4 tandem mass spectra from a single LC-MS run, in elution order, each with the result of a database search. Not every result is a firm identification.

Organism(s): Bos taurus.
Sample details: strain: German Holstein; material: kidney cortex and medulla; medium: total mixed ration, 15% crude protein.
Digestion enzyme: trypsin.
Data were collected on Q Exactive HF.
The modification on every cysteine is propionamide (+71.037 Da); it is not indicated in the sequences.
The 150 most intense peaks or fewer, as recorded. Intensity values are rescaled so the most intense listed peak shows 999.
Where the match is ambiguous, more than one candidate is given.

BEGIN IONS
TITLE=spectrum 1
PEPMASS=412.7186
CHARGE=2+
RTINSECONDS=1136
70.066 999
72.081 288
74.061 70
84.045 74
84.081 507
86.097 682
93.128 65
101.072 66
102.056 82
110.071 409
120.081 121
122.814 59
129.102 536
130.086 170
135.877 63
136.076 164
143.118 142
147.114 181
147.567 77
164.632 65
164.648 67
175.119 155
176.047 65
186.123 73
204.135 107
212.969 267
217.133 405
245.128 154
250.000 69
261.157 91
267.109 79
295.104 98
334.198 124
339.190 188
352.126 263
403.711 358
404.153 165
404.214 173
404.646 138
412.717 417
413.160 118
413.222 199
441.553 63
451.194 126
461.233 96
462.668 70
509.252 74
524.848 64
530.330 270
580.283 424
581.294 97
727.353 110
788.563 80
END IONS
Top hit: [Formyl]-EHGVLGGK
Match confidence: leaning
Alternatives: nothing close
Fragment ions: L/I immonium at 86.097 | y1-H2O at 129.102 | K-NH3 immonium at 84.081 | p(2+) at 412.717 | H immonium at 110.071 | p-H2O(2+) at 403.711 | V immonium at 72.081 | y6 at 530.330 | b3 at 352.126 | p(2+) 13C at 413.222 | y1 at 147.114 | p-H2O(2+) 13C at 404.214 | y1-NH3 at 130.086 | b4 at 451.194 | y7(2+) at 334.198 | y2 at 204.135 | b2 at 295.104 | y3 at 261.157 | E immonium at 102.056 | a2 at 267.109 | E-H2O immonium at 84.045 | y2-H2O at 186.123

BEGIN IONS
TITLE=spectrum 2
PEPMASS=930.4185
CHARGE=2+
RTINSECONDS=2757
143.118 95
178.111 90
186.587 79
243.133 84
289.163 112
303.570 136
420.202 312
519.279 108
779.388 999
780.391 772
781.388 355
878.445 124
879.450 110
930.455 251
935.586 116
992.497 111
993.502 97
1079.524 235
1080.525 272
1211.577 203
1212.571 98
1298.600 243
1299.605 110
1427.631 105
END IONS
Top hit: ELGMTDAFEEARADFR via the M+2 peak
Match confidence: tentative
Alternatives: nothing close
Fragment ions: y10 at 1211.577 | y12 at 1427.631 | y10 13C at 1212.571 | b2 at 243.133

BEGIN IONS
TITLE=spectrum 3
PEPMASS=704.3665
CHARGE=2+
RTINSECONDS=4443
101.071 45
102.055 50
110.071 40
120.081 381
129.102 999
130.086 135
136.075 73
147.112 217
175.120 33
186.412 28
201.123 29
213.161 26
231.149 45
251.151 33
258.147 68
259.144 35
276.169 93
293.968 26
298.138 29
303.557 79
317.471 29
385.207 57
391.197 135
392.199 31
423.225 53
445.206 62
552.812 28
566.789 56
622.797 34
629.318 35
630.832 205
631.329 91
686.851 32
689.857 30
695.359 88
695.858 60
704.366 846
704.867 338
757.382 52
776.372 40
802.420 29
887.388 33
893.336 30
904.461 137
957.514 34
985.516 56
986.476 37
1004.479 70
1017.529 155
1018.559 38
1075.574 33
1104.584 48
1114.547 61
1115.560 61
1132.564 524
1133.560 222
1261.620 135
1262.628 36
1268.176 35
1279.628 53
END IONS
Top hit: FKDIFQAIFEK, carrying a sodium ion in place of a proton (+21.982 Da) at an undetermined site
Match confidence: fairly confident
Alternatives: nothing close
Organism: Bos taurus
Fragment ions: y1-H2O at 129.102 | p(2+) at 704.366 | y9 at 1132.564 | F immonium at 120.081 | p(2+) 13C at 704.867 | y9 13C at 1133.560 | y1 at 147.112 | y10(2+) at 630.832 | y8 at 1017.529 | y7 at 904.461 | b3 at 391.197 | b10 at 1261.620 | y1-NH3 at 130.086 | b2 at 276.169 | y10(2+) 13C at 631.329 | p-H2O(2+) at 695.359 | y3 at 445.206 | y9-H2O at 1114.547 | y9-H2O 13C at 1115.560 | p-H2O(2+) 13C at 695.858 | y9(2+) at 566.789 | y6 at 757.382 | Q immonium at 101.071 | b10 13C at 1262.628 | b2-NH3 at 259.144 | y5 at 629.318 | b10-NH3(2+) at 622.797 | b3 13C at 392.199 | y2 at 298.138

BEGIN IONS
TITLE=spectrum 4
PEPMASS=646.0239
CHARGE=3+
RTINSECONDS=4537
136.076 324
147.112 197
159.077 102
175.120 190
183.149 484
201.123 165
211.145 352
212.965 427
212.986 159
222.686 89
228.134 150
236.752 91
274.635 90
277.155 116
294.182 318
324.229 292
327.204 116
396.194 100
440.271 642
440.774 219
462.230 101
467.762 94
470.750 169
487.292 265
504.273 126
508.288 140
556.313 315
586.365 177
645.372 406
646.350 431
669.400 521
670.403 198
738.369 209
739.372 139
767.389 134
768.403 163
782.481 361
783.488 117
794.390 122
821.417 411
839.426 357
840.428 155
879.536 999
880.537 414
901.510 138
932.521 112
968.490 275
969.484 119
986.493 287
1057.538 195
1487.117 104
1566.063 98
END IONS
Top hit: ASIVHTETFAPILYVFK
Match confidence: confident
Alternatives: nothing close
Elemental formula: C94H142N20O24
Calculated mass: 1935.0506 Da
Error: -0.4 ppm
Organism: Bos taurus
Cleavage: one end was not made by the enzyme
Fragment ions: y7 at 879.536 | y7(2+) at 440.271 | y5 at 669.400 | internal PI-CO at 183.149 | y7 13C at 880.537 | b8-H2O at 821.417 | y6 at 782.481 | b8 at 839.426 | internal PI at 211.145 | Y immonium at 136.076 | y2 at 294.182 | y4 at 556.313 | internal PIL at 324.229 | b9 at 986.493 | b9-H2O at 968.490 | internal PILY at 487.292 | y7(2+) 13C at 440.774 | y5 13C at 670.403 | y1 at 147.112 | b10 at 1057.538 | internal PILYV at 586.365 | internal SI at 201.123 | b8 13C at 840.428 | b5 at 508.288 | y6 13C at 783.488 | y2-NH3 at 277.155 | b2 at 159.077